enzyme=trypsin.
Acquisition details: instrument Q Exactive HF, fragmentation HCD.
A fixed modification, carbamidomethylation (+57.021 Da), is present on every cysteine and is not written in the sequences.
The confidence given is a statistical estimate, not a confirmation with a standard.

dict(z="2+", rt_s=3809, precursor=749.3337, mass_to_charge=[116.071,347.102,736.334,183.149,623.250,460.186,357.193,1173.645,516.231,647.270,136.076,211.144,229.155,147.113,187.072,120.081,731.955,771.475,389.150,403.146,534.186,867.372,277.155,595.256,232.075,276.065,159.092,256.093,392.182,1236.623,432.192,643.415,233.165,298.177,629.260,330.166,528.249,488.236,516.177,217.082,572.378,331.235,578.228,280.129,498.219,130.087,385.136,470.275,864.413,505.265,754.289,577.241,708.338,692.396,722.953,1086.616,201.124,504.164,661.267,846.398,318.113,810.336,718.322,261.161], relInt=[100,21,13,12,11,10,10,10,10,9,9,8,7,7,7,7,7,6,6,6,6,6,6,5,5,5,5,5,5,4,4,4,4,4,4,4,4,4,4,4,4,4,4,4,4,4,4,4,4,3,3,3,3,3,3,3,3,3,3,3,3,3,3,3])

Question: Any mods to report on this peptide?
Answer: Nope.

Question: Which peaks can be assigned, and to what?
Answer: 116.071: y1 | 229.155: y2 | 232.075: b2 | 347.102: b3 | 460.186: b4 | 623.250: b5 | 736.334: b6 | 867.372: b7 | 211.144: y2-H2O | 718.322: b6-H2O | 432.192: a4 | 595.256: a5 | 708.338: a6 | 187.072: int. GE | 217.082: int. TD | 276.065: int. CD | 277.155: int. LY | 318.113: int. MGE | 330.166: int. TDL | 389.150: int. CDL | 392.182: int. DLY | 403.146: int. GETD | 505.265: int. DLYL | 136.076: immonium Y

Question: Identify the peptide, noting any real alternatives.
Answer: ACDLYLMGETDLP [0.99]

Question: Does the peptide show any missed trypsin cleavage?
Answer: The peptide contains none.